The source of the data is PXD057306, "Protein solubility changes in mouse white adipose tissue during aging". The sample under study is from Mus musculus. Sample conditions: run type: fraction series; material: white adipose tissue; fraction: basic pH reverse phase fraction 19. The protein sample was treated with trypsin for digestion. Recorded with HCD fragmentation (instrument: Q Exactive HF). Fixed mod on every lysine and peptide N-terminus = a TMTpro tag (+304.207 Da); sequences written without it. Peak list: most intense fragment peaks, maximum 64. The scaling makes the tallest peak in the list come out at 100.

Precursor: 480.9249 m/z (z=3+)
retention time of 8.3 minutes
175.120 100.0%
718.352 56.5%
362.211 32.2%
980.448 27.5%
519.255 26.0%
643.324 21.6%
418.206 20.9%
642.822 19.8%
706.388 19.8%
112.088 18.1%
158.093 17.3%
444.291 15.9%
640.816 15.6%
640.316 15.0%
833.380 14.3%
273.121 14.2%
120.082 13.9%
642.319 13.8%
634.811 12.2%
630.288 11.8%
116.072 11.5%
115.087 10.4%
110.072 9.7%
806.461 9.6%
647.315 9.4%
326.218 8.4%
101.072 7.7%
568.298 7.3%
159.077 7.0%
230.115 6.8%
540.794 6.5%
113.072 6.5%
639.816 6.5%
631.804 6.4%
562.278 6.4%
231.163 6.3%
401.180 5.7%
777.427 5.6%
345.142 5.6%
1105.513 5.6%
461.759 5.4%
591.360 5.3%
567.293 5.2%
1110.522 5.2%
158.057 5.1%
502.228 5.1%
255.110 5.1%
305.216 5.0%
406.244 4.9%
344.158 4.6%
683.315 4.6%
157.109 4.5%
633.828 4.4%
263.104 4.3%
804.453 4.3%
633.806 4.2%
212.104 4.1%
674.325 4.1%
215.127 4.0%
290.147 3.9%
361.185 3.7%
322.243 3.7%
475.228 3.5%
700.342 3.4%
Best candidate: RFDAQTGADR (prob. 99%)
Modified residues: only the fixed ones | Calculated monoisotopic mass: 1439.7442 Da | Precursor error: +6.0 ppm | Intensity explained: 66% | Backbone bonds with an ion: 9 of 9 | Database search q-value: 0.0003 | From protein: 26S proteasome regulatory subunit 6B (Psmc4, P54775) | Precursor neutral mass: 1439.753 Da | Stretches of unproven order: none
Peak identities:
175.120 100.0% (y1+)
718.352 56.5% (y7+)
362.211 32.2% (b3++)
980.448 27.5% (y9+)
519.255 26.0% (y5+)
643.324 21.6% (unassigned)
418.206 20.9% (y4+)
642.822 19.8% (unassigned)
706.388 19.8% (b3-NH3+)
112.088 18.1% (imm R-NH3)
158.093 17.3% (y1-NH3+)
444.291 15.9% (unassigned)
640.816 15.6% (unassigned)
640.316 15.0% (unassigned)
833.380 14.3% (y8+)
273.121 14.2% (y2-NH3+)
120.082 13.9% (imm F)
642.319 13.8% (unassigned)
634.811 12.2% (unassigned)
630.288 11.8% (y6-NH3+)
116.072 11.5% (unassigned)
115.087 10.4% (unassigned)
110.072 9.7% (unassigned)
806.461 9.6% (unassigned)
647.315 9.4% (y6+)
326.218 8.4% (unassigned)
101.072 7.7% (imm Q)
568.298 7.3% (unassigned)
159.077 7.0% (int. TG)
230.115 6.8% (int. QT)
540.794 6.5% (b7++)
113.072 6.5% (unassigned)
639.816 6.5% (unassigned)
631.804 6.4% (unassigned)
562.278 6.4% (unassigned)
231.163 6.3% (b1++)
401.180 5.7% (y4-NH3+)
777.427 5.6% (b4-NH3+)
345.142 5.6% (int. TGAD)
1105.513 5.6% (unassigned)
461.759 5.4% (b5++)
591.360 5.3% (b2-NH3+)
567.293 5.2% (unassigned)
1110.522 5.2% (unassigned)
158.057 5.1% (unassigned)
502.228 5.1% (y5-NH3+)
255.110 5.1% (unassigned)
305.216 5.0% (intact tag)
406.244 4.9% (unassigned)
344.158 4.6% (y3-NH3+)
683.315 4.6% (unassigned)
157.109 4.5% (y1-H2O+)
633.828 4.4% (b9++)
263.104 4.3% (int. FD)
804.453 4.3% (unassigned)
633.806 4.2% (unassigned)
212.104 4.1% (int. QT-H2O)
674.325 4.1% (unassigned)
215.127 4.0% (unassigned)
290.147 3.9% (y2+)
361.185 3.7% (y3+)
322.243 3.7% (unassigned)
475.228 3.5% (unassigned)
700.342 3.4% (y7-H2O+)